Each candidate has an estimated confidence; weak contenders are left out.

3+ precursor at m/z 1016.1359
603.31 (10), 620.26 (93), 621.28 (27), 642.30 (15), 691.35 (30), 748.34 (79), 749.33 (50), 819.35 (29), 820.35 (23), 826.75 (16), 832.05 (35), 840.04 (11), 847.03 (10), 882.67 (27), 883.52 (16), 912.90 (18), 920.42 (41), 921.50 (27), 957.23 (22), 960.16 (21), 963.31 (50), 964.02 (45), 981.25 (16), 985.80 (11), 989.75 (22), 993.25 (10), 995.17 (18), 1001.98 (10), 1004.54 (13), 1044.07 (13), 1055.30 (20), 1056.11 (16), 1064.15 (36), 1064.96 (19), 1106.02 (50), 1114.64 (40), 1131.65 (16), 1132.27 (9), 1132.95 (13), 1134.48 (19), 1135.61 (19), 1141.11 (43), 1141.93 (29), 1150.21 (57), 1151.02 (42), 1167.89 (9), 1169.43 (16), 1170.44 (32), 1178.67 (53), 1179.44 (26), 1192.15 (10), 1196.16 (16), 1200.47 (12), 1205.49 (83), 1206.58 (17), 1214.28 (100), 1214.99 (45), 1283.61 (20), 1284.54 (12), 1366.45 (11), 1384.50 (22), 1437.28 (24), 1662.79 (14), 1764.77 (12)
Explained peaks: 620.26 y5, 691.35 y6, 748.34 y7, 819.35 y8, 920.42 y9, 1134.48 y11, 1205.49 y12, 1662.79 y17, 832.05 y17²⁺, 882.67 y18²⁺, 1044.07 y21²⁺, 960.16 b8, 1170.44 b10, 1283.61 b11, 642.30 b11²⁺, 1384.50 b12, 957.23 b18²⁺, 1064.15 b20²⁺, 1114.64 b21²⁺, 1150.21 b22²⁺, 1178.67 b23²⁺, 1214.28 b24²⁺, 1366.45 b12-H2O, 1141.11 b22-H2O²⁺, 603.31 y12²⁺ or y5-NH3, 912.90 b17-NH3²⁺ or b17-H2O²⁺, 621.28 y5 iso1, 1206.58 y12 iso1, 1284.54 b11 iso1
Peptide call: EM(+15.99)AHDDNMPILTPTSTAADVTAGAPNSFR
Chance of being right: 0.45
Other candidates: EMAHDDNM(+15.99)PILTPTSTAADVTAGAPNSFR (0.45)
The peaks do not settle the modification site.
Protein match: ABC transporter substrate-binding protein (B2M23_08740, A0AAC9W369); Location: 121-149; Organism: Eubacterium limosum; Measured neutral mass: 3045.386 Da

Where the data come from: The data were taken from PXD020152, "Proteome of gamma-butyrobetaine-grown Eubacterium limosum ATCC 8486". The sample analysed here came from Eubacterium limosum. Sample details: strain: ATCC 8486; genome: CP019962.1; material: cells; treatment: gamma-butyrobetaine as growth substrate; dose: 50 mM; medium: defined anaerobic low salt medium. Proteolytic enzyme: trypsin. Run on Orbitrap Fusion. Fragment m/z values are accurate only to about 0.5.